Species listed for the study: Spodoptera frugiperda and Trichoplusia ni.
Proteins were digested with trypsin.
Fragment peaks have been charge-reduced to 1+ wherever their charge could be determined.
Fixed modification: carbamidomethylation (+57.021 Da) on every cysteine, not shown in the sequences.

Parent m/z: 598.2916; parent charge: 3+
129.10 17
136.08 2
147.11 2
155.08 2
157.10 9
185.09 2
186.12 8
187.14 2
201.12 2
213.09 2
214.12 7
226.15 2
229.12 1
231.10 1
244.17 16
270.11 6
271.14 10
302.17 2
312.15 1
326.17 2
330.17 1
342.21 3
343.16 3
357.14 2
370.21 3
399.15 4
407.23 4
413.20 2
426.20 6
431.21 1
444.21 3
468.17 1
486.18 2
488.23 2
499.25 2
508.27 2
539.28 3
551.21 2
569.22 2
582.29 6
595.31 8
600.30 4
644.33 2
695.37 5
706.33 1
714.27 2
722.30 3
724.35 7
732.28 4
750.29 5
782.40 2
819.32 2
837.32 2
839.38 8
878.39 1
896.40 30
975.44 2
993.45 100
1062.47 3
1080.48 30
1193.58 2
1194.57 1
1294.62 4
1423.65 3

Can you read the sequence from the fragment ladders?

The precursor ion (m/z 598.2916, charge 3+) has a neutral mass of 1791.853 Da.

y series, reading in from the C-terminus, initial value water plus a proton (19.018):
y1 147.11: +128.09 = K
y2 244.17: +97.06 = P
y3 407.23: +163.06 = Y
y4 508.27: +101.04 = T
y5 595.31: +87.04 = S
y6 724.35: +129.04 = E
y7 839.38: +115.03 = D
y8 896.40: +57.02 = G
y9 993.45: +97.05 = P
y10 1080.48: +87.03 = S
y11 1193.58: +113.10 = L/I
y12 1294.62: +101.04 = T
y13 1423.65: +129.03 = E
Between the last y ion and the whole peptide (MH+): 369.21 = an unresolved gap

Stepping through the b ions from the N-terminus, beginning from a proton (1.007):
b? 157.10: +156.09 = maybe R, or G + V; order not shown
b? 271.14: +114.04 = N
b? 370.21: +99.07 = V
b? 499.25: +129.04 = E
b? 600.30: +101.05 = T

So far the sequence reads [156.09]NVETLSPGDESTYPK, with masses in place of the unread parts. Read L as L or I.

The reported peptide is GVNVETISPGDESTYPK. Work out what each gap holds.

GV accounts for the 156.09 gap (calc. 156.090).
The peptide's calculated mass is 1791.853 Da.

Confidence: high
Peaks accounted for: 147.11: y1 | 244.17: y2 | 407.23: y3 | 508.27: y4 | 595.31: y5 | 724.35: y6 | 839.38: y7 | 896.40: y8 | 993.45: y9 | 1080.48: y10 | 1193.58: y11 | 1294.62: y12 | 1423.65: y13 | 157.10: b2 | 271.14: b3 | 370.21: b4 | 499.25: b5 | 600.30: b6 | 226.15: y2-H2O | 706.33: y6-H2O | 878.39: y8-H2O | 975.44: y9-H2O | 488.23: y9-H2O^2+ | 1062.47: y10-H2O | 582.29: b6-H2O | 695.37: b7-H2O | 782.40: b8-H2O | 129.10: a2 | 342.21: a4 | 155.08: int PG | 185.09: int SP | 186.12: int VN-CO | 201.12: int IS | 213.09: int ET-H2O | 214.12: int VN | 229.12: int VE | 231.10: int ET | 270.11: int PGD | 302.17: int TIS | 312.15: int VET-H2O | 330.17: int VET | 343.16: int NVE | 357.14: int SPGD | 399.15: int PGDE | 431.21: int ETIS | 444.21: int NVET | 486.18: int PGDES | 136.08: imm(Y)